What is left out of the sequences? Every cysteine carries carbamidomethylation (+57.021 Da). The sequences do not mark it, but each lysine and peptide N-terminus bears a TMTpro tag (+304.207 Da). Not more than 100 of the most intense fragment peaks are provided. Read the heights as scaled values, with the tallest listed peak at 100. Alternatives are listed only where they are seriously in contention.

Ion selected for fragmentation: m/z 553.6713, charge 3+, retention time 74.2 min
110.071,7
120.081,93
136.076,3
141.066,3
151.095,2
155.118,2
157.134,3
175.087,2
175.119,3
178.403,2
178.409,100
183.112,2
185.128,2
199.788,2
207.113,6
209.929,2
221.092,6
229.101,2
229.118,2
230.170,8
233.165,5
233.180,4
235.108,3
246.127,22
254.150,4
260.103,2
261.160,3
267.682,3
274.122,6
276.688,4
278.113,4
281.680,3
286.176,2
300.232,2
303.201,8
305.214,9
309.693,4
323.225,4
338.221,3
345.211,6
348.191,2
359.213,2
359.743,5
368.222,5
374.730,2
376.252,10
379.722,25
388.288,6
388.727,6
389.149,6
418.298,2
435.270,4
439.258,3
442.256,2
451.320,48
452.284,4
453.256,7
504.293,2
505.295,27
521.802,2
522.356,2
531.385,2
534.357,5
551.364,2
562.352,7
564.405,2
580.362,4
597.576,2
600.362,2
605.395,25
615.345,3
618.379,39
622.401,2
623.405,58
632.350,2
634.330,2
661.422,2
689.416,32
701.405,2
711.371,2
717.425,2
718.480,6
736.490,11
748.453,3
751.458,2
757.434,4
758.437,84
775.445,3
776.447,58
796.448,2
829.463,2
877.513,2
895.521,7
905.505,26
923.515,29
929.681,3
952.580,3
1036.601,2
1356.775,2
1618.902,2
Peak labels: 120.081 = Imm-F, 157.134 = LA-28 internal, 185.128 = LA internal, 207.113 = SF-28 internal, 233.165 = FL-28 internal, 235.108 = SF internal, 261.160 = FL internal, 267.682 = y2-18^2, 276.688 = y2^2, 286.176 = LAT internal, 303.201 = y3-18^2, 305.214 = cleaved tag, 348.191 = SFL internal, 359.743 = y4-18^2, 376.252 = b1, 451.320 = y1, 505.295 = b2, 534.357 = y2-18, 605.395 = y3-18, 618.379 = b3, 623.405 = y3, 661.422 = a4, 689.416 = b4, 718.480 = y4-18, 736.490 = y4, 748.453 = a5, 758.437 = b5-18, 776.447 = b5, 895.521 = a6, 905.505 = b6-18, 923.515 = b6, 952.580 = y6-18, 1036.601 = b7
Candidates:
- AELASFLATK 99%
Elemental formula: C64[13C]14H129N13[15N]4O21 | Calculated monoisotopic mass: 1657.9900 Da | Share of listed intensity explained: 64% | Bond coverage: 9 of 9 | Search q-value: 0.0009 | Protein: Phosphopentomutase (PGM2, Q96G03) | Taxon: Homo sapiens | Termini: one end was not made by the enzyme | Order not shown by the fragments: none

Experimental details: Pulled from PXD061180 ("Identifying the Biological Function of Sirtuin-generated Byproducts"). The sample analysed here came from Homo sapiens. Experimental condition: strain: HCT116; material: cell lysate; extract: soluble fraction after 48-58 °C heat gradient; multiplexed treatments: water control, O-acetyl-ADP-ribose, ADP-ribose, nicotinamide, NAD, AMP (1 mM each). The proteins were cleaved with trypsin. Data were collected with HCD fragmentation on Orbitrap Fusion Lumos.